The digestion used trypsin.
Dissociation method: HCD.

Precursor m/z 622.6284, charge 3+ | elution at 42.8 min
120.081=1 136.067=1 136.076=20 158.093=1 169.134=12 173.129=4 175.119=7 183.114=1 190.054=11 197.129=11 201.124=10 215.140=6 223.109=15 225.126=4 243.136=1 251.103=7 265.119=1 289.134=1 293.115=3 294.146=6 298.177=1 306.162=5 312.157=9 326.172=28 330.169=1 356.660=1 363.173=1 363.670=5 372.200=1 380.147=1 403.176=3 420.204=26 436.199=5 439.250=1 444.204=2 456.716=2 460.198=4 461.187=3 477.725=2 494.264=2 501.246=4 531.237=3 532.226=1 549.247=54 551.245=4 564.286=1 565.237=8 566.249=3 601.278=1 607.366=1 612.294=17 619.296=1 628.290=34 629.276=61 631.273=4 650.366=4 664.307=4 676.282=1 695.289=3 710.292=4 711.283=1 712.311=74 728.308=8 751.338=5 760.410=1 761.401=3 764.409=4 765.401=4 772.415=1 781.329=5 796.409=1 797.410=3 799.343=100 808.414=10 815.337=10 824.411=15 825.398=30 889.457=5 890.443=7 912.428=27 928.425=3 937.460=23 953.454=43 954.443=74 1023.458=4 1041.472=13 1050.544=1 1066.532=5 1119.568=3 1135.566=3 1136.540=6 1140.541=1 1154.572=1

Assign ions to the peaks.
y1 +R = 175.119 | y2 +M = 306.162 | y3 +N = 420.204 | y4 +E = 549.247 | y5 +Y = 712.311 | y5++ = 356.660 | y6 +S = 799.343 | y7 +I = 912.428 | y7++ = 456.716 | y8 +E = 1041.472 | y9 +V = 1140.541 | y10++ +P = 619.296 | b3 +[+43.0058]-M[+15.9949]NR = 461.187 | b5 +PA = 629.276 | b6++ +P = 363.670 | b7 +V = 825.398 | b8 +E = 954.443 | b8++ = 477.725 | b10 +IS = 1154.572 | y1-NH3 = 158.093 | y2-NH3 = 289.134 | y3-NH3 = 403.176 | y4-H2O = 531.237 | y4-NH3 = 532.226 | y5-NH3 = 695.289 | y6-H2O = 781.329 | y8-H2O = 1023.458 | b10-H2O = 1136.540 | a7 = 797.410 | internal PV-CO = 169.134 | internal IS-CO = 173.129 | internal IS-H2O = 183.114 | internal PV = 197.129 | internal IS = 201.124 | internal EI-CO = 215.140 | internal SY-CO = 223.109 | internal EI-H2O = 225.126 | internal EI = 243.136 | internal SY = 251.103 | internal YE-CO = 265.119 | internal YE = 293.115 | internal EIS-H2O = 312.157 | internal PVE = 326.172 | internal EIS = 330.169 | internal SYE = 380.147 | internal PAPVE = 494.264 | immonium Y = 136.076

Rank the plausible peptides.
[+43.0058]-M[+15.9949]NRPAPVEISYENMR [high]

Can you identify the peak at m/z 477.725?
The ion observed at m/z 477.725 is b8++. It represents the first 8 residues (MNRPAPVE), charge 2+.

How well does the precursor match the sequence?
Using the theoretical m/z of 622.6259, one obtains an error of +3.9 ppm.

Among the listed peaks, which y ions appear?
y1, y2, y3, y4, y5, y6, y7, y8, y9 and y10.